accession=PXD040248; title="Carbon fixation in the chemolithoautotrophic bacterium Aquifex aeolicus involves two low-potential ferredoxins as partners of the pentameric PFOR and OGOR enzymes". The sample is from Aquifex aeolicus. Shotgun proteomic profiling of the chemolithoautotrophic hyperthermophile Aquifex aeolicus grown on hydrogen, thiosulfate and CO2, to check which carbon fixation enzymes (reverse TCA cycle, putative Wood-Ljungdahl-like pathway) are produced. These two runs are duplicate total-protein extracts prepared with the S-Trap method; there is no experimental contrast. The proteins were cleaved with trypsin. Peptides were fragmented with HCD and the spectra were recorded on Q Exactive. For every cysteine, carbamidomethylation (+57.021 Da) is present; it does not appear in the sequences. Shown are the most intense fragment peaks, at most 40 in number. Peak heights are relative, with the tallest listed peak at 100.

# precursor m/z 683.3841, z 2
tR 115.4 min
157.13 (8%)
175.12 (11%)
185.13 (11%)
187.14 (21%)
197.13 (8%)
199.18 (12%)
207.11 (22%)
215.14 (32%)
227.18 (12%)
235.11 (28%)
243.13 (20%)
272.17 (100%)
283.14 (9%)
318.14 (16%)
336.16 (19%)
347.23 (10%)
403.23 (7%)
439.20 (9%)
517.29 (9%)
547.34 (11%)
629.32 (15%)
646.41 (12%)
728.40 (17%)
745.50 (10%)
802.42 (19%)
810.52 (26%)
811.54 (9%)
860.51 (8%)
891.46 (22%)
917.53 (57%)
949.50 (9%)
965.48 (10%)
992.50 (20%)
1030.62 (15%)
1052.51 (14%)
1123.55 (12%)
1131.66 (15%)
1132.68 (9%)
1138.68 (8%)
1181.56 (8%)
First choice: YATLGDVVTVTVK
Est. probability: 0.99
Modified residues: none
Molecular formula: C62H104N14O20
Theoretical neutral mass: 1364.7551 Da
Bonds covered: 7 of 12
Species: Aquifex aeolicus
Stretches of unproven order: Y1-A2, D6-V7, T9-V10, T11-K13
Annotated peaks: 917.53 is y9 | 235.11 is b2 | 207.11 is a2 | 336.16 is b3 | 318.14 is b3-H2O | 1131.66 is y11 | 1030.62 is y10 | 646.41 is y6 | 547.34 is y5 | 347.23 is y3 | 860.51 is y8
Likely interfering peptide: ELMTYVLEDPR [z=2] - 175.12 is y1 | 243.13 is b2 | 272.17 is y2 | 629.32 is y5 | 728.40 is y6 | 891.46 is y7 | 992.50 is y8 | 1123.55 is y9